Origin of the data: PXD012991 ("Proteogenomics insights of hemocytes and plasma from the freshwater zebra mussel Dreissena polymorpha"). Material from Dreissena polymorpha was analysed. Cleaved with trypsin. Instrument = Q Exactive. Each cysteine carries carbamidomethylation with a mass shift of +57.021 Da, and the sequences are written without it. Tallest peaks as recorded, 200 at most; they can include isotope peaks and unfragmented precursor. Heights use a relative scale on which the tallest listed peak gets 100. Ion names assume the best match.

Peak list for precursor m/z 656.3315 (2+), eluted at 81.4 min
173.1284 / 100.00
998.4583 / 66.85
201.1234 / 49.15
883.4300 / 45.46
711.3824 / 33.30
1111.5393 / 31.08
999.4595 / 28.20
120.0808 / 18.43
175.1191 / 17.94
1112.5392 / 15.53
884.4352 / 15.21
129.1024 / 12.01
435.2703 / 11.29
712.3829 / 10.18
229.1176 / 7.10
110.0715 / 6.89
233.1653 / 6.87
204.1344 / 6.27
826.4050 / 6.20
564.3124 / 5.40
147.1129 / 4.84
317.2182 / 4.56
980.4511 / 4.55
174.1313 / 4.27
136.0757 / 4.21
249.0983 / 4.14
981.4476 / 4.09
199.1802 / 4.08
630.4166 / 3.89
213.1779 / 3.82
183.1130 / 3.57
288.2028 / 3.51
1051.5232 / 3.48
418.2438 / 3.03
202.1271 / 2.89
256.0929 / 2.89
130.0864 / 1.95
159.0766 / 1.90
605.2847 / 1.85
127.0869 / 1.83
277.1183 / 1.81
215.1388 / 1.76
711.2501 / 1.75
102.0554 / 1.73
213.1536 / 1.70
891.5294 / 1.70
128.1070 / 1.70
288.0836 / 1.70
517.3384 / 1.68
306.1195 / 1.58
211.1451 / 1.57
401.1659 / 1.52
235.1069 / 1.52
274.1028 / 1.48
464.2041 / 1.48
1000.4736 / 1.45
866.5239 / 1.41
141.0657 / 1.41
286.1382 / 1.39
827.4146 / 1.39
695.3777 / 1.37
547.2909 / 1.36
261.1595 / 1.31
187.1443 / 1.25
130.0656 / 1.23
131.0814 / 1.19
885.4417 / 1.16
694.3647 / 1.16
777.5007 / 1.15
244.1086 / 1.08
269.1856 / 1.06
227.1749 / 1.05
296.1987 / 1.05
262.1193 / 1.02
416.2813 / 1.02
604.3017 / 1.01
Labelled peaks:
175.1191: y1 +R
288.2028: y2 +L
435.2703: y3 +F
564.3124: y4 +E
711.3824: y5 +F
826.4050: y6 +D
883.4300: y7 +G
998.4583: y8 +D
1111.5393: y9 +I
201.1234: b2 +SL
418.2438: y3-NH3
547.2909: y4-NH3
980.4511: y8-H2O
604.3017: y10-NH3++
183.1130: b2-H2O
296.1987: b3-H2O
173.1284: a2
199.1802: internal LI-CO
227.1749: internal LI
229.1176: internal ID
233.1653: internal FL-CO
261.1595: internal FL
277.1183: internal FE
286.1382: internal IDG
288.0836: internal DGD
401.1659: internal IDGD
102.0554: immonium E
120.0808: immonium F
174.1313: a2 iso1
202.1271: b2 iso1
712.3829: y5 iso1
827.4146: y6 iso1
884.4352: y7 iso1
885.4417: y7 iso2
981.4476: y8-H2O iso1
999.4595: y8 iso1
1112.5392: y9 iso1
What it could be:
1. SLIDGDFEFLR	near certain
Mods: none; Explained intensity: 84%; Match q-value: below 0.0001; Order not fixed by the main ion series: S1-L2